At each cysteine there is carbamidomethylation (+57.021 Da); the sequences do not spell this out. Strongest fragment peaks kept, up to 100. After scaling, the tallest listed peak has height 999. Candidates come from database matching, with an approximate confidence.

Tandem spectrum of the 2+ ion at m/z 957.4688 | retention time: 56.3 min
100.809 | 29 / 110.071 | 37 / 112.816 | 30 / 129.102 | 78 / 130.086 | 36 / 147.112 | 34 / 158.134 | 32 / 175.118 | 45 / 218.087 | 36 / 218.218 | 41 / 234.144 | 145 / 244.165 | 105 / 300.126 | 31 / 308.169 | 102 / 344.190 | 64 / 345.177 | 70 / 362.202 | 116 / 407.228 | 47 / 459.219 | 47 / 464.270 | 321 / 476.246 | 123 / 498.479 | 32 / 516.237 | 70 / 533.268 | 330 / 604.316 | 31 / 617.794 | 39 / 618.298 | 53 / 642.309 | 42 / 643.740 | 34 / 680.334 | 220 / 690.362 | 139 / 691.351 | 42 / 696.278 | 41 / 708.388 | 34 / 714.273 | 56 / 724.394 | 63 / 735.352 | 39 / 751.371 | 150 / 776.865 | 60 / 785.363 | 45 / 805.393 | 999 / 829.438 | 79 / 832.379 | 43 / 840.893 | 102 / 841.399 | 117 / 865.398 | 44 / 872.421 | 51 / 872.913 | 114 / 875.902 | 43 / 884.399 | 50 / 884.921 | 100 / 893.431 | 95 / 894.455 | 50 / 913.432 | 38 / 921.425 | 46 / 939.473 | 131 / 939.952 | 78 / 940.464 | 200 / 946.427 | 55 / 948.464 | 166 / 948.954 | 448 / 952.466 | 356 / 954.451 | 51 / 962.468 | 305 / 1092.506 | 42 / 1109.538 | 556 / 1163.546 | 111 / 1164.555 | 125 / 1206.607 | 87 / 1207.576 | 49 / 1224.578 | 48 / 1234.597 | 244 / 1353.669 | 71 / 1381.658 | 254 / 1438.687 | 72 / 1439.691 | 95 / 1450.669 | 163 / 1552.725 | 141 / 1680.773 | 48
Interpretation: LGHRPEDFPNAFGNQSK
Estimated confidence: very strong, 99%
Modifications: none; Elemental formula: C84H124N26O26; Theoretical neutral mass: 1912.9180 Da; Mass error: +2.6 ppm; Bond coverage: 13 of 16; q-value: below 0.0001
Peak annotations:
ion	m/z
y_1	147.112
y_2	234.144
y_3	362.202
y_4	476.246
y_5	533.268
y_6	680.334
y_7	751.371
y_9	962.468
y_10	1109.538
y_11	1224.578
y_13	1450.669
y_15^2	872.421
b_3	308.169
b_4	464.270
b_6	690.362
b_7	805.393
b_8	952.466
b_10	1163.546
b_11	1234.597
b_11^2	617.794
b_12	1381.658
b_13	1438.687
b_14	1552.725
b_14^2	776.865
b_15	1680.773
b_15^2	840.893
b_16^2	884.399
y_1-H2O	129.102
y_1-NH3	130.086
y_3-H2O	344.190
y_3-NH3	345.177
y_4-NH3	459.219
y_5-NH3	516.237
y_10-NH3	1092.506
b_15-NH3^2	832.379
b_16-NH3^2	875.902
a_12	1353.669
precursor-H2O^2	948.464
precursor-NH3^2	948.954
imm(H)	110.071
b_11^2 M+1	618.298
b_15^2 M+1	841.399
b_10 M+1	1164.555
b_13 M+1	1439.691

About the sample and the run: Protein digestion was performed with trypsin. Instrument: Orbitrap Exploris 480; fragmentation: HCD.